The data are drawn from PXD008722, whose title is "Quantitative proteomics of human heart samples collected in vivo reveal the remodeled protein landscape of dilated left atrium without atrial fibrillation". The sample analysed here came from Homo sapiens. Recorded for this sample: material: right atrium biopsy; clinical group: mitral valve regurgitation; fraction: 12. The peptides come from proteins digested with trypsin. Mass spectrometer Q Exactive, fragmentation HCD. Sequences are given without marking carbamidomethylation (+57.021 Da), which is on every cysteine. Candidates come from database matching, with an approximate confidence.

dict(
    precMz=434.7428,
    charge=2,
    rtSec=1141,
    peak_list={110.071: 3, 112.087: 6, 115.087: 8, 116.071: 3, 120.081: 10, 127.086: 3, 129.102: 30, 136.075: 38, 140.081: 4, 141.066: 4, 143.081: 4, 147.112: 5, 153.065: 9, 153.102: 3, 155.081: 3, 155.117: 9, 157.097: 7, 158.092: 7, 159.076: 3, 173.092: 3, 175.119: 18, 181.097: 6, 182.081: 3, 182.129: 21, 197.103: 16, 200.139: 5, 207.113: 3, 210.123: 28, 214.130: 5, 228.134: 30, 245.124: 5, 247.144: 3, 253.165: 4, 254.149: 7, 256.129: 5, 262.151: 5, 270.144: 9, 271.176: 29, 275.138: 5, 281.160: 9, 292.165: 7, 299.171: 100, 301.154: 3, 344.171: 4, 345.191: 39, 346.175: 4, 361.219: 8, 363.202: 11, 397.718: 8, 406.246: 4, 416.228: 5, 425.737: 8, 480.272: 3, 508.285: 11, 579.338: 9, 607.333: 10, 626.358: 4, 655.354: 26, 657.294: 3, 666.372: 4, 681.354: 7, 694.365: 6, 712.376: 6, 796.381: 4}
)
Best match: GRFFVSR (confident)
PTMs: none
Molecular formula: C40H61N13O9
Theoretical neutral mass: 867.4715 Da
Backbone bonds with an ion: 5 of 6
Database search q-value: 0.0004
Residues whose order the peaks leave open: G1-R2
Identified fragments: 175.119 (y1 +R), 262.151 (y2 +S), 361.219 (y3 +V), 508.285 (y4 +F), 655.354 (y5 +F), 214.130 (b2 +GR), 607.333 (b5 +FFV), 694.365 (b6 +S), 158.092 (y1-NH3), 245.124 (y2-NH3), 397.718 (y6-NH3(2+)), 197.103 (b2-NH3), 344.171 (b3-NH3), 579.338 (a5), 666.372 (a6), 425.737 (precursor-H2O(2+)), 112.087 (imm R-NH3), 120.081 (imm F)